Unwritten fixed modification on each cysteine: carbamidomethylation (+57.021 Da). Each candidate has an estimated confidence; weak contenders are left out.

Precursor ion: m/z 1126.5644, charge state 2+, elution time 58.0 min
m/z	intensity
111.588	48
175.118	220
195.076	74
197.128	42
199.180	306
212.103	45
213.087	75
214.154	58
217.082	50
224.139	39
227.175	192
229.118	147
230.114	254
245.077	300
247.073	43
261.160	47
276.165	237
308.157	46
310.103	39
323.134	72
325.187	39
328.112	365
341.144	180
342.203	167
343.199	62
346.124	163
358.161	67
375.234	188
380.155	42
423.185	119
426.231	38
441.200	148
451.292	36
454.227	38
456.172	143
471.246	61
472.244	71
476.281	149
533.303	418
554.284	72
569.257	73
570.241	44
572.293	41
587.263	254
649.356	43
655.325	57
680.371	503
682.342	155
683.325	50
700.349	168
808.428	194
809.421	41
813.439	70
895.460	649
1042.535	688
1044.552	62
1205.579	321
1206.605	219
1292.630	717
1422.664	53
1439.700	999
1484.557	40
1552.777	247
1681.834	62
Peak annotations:
175.118 → y1
276.165 → y2
375.234 → y3
476.281 → y4
533.303 → y5
680.371 → y6
808.428 → y7
895.460 → y8
1042.535 → y9
1205.579 → y10
1292.630 → y11
1439.700 → y12
1552.777 → y13
227.175 → b2
342.203 → b3
471.246 → b4
572.293 → b5
700.349 → b6
813.439 → b7
1422.664 → y12-17
554.284 → b5-18
682.342 → b6-18
683.325 → b6-17
199.180 → a2
212.103 → int TQ-18
217.082 → int DE-28
229.118 → int LD
230.114 → int TQ
245.077 → int DE
261.160 → int IF
325.187 → int TQI-18
328.112 → int DET-18
343.199 → int TQI
346.124 → int DET
358.161 → int LDE
Interpretation: LLDETQIFSYFSQFGTVTR - secure
PTMs: none | Share of listed intensity explained: 79% | Bond coverage: 17 of 18 | Protein match: MKI67 FHA domain-interacting nucleolar phosphoprotein (NIFK, Q9BYG3) | Species: Homo sapiens | Observed mass: 2251.114 Da

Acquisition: Sampled organism(s): Homo sapiens. Fragmentation method: HCD.